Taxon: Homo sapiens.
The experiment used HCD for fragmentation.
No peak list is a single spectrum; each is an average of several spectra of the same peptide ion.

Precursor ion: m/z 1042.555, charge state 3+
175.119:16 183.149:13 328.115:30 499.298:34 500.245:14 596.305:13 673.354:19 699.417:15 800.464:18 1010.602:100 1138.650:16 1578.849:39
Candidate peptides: {"NASNLIYPIFVTDVPDDIQPITSLPGVAR": "fairly confident"}
Mods: none
Calculated monoisotopic mass: 3124.6445 Da
Species: Homo sapiens
Marked peaks:
y1: 175.119
y5: 499.298
y7: 699.417
y8: 800.464
y10: 1010.602
y11: 1138.650
y15: 1578.849
b5: 500.245
b6-NH3: 596.305
int. PDD: 328.115
int. PIFVTD: 673.354